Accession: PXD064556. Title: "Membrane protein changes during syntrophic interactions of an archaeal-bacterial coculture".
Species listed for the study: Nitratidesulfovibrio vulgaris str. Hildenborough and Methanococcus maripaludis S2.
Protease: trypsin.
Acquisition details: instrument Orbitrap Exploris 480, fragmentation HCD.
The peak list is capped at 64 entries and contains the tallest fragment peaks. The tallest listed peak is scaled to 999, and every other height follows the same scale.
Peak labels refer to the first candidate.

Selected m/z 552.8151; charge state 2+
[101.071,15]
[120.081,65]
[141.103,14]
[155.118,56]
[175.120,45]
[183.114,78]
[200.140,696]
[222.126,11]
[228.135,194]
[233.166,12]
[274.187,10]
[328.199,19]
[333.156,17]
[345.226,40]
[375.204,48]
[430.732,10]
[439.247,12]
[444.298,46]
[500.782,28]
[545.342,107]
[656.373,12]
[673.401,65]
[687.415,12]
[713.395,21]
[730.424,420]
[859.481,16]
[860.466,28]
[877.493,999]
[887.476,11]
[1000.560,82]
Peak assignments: [(877.493, "y8"), (200.140, "a2"), (730.424, "y7"), (228.135, "b2"), (545.342, "y5"), (673.401, "y6"), (120.081, "immonium F"), (375.204, "b3"), (444.298, "y4"), (175.120, "y1"), (345.226, "y3"), (860.466, "y8-NH3"), (713.395, "y7-NH3"), (328.199, "y3-NH3"), (333.156, "internal FGQ"), (859.481, "y8-H2O"), (101.071, "immonium Q"), (656.373, "y6-NH3"), (439.247, "y8²⁺"), (430.732, "y8-NH3²⁺"), (274.187, "y2")]
Rank 1: NIFGQTVAVR - 99%
Formula: C49H81N15O14
Calculated mass: 1103.6087 Da
Error: +6.2 ppm
Intensity explained: 90%
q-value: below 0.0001
Source protein: Pyruvate:ferredoxin oxidoreductase (poR, Q726T1)
Protein's organism: Nitratidesulfovibrio vulgaris
Residues the ladder does not order: N1-I2